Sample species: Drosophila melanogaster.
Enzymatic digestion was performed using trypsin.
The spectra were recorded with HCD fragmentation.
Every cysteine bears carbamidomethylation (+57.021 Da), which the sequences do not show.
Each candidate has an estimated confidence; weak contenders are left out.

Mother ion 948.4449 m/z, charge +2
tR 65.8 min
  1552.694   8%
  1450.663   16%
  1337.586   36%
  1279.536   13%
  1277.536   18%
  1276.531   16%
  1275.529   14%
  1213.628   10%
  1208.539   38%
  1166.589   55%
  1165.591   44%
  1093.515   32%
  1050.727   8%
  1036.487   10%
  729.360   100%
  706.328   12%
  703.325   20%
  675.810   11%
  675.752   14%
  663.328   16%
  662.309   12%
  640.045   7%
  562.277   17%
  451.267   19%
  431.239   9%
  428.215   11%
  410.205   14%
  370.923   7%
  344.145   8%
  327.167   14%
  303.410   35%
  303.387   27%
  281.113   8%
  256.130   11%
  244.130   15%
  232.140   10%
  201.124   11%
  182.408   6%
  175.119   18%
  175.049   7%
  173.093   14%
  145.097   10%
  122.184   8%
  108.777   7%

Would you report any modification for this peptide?
No, there is none to report.

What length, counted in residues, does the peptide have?
The peptide has 18 residues.

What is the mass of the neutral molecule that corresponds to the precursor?
The m/z less the proton mass (1.00728), all multiplied by 2, is 1894.875 Da.

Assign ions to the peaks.
- y1, 175.119
- y3, 431.239
- y4, 562.277
- y5, 663.328
- y9, 1036.487
- y10, 1093.515
- y11, 1208.539
- y12, 1337.586
- y13, 1450.663
- b2, 173.093
- b3, 244.130
- b4-H2O, 327.167
- b5-H2O, 428.215
- a2, 145.097

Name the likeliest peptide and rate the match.
* TAATTLEDGGSTQTMQQR (0.99)